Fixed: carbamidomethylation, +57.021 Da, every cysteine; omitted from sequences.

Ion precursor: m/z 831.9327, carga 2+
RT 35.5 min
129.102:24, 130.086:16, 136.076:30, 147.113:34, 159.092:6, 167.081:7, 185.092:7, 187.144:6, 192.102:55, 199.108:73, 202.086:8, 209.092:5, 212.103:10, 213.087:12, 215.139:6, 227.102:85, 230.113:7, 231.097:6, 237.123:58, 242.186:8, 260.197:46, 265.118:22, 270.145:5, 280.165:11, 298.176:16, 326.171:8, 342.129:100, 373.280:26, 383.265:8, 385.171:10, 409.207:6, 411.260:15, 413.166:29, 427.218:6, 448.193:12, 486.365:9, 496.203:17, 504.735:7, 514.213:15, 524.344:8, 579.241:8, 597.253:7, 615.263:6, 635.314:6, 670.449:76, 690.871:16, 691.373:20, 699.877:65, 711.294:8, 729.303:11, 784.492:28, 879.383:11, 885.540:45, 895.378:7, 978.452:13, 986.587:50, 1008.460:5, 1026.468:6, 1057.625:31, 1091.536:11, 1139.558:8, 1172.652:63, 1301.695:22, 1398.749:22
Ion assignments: 147.113: y1 +K, 260.197: y2 +L, 373.280: y3 +I, 486.365: y4 +L, 670.449: y6 +PS, 784.492: y7 +N, 885.540: y8 +T, 986.587: y9 +T, 1057.625: y10 +A, 1172.652: y11 +D, 1301.695: y12 +E, 1398.749: y13 +P, 699.877: y13²⁺, 265.118: b2 +YT, 129.102: y1-H2O, 130.086: y1-NH3, 242.186: y2-H2O, 690.871: y13-H2O²⁺, 237.123: a2, 167.081: internal PS-H2O, 185.092: internal PS, 199.108: internal TP, 209.092: internal PE-H2O, 212.103: internal NP, 227.102: internal PE, 280.165: internal PSL-H2O, 298.176: internal PSL, 342.129: internal PED, 411.260: internal PSLI, 413.166: internal PEDA, 514.213: internal PEDAT, 524.344: internal PSLIL, 615.263: internal PEDATT, 136.076: Imm-Y, 691.373: y13-H2O²⁺ 13C
Proposed peptide: YTPEDATTNPSLILK
Reliability: confident, 99%
Elemental formula: C74H119N17O26
Monoisotopic mass: 1661.8512 Da
Mass error: -0.2 ppm
Share of listed intensity explained: 79%
Bonds covered: 12 of 14
Neutral mass: 1661.851 Da
Order taken from the database: Y1-T2, P10-S11

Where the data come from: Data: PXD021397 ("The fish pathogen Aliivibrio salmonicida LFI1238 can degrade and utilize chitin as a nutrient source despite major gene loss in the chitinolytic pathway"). The analysed material came from Aliivibrio salmonicida LFI1238. Recorded for this sample: strain: LFI1238; medium: minimal medium with 1% beta-chitin as sole carbon source; time: mid-exponential phase. Enzyme: trypsin. Instrument and fragmentation method: Q Exactive, HCD.